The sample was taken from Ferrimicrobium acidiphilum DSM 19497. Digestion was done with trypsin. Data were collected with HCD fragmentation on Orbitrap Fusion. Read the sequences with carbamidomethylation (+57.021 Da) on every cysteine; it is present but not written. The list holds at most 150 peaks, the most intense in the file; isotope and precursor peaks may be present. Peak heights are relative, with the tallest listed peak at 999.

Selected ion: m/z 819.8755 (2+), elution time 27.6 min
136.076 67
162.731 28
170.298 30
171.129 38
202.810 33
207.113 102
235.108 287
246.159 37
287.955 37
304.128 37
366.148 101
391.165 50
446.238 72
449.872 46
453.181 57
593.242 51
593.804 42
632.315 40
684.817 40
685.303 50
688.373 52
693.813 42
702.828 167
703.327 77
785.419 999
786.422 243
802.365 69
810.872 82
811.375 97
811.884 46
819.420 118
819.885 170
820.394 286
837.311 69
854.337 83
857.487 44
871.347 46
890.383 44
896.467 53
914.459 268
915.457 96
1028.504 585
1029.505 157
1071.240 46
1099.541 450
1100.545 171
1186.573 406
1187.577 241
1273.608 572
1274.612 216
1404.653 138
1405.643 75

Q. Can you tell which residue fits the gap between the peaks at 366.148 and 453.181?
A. gap=87.033; residue=serine (S); residue mass=87.032

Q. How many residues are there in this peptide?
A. Residues: 15.

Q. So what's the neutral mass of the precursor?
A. Subtract 1.00728 from the m/z and multiply the result by 2: 1637.736 Da.

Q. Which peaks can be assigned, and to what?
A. 246.159 y2; 446.238 y4; 688.373 y6; 785.419 y7; 914.459 y8; 1028.504 y9; 1099.541 y10; 1186.573 y11; 1273.608 y12; 1404.653 y13; 702.828 y13++; 235.108 b2; 366.148 b3; 453.181 b4; 854.337 b8; 693.813 y13-H2O++; 593.242 b6-H2O; 837.311 b8-NH3; 207.113 a2; 810.872 precursor-H2O++; 136.076 imm Y; 703.327 y13++ iso1; 786.422 y7 iso1; 811.375 precursor-H2O++ iso1; 811.884 precursor-H2O++ iso2; 915.457 y8 iso1; 1029.505 y9 iso1; 1100.545 y10 iso1; 1187.577 y11 iso1; 1274.612 y12 iso1

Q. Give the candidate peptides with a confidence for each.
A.
  YAMSSANEPIEEAAR: 99%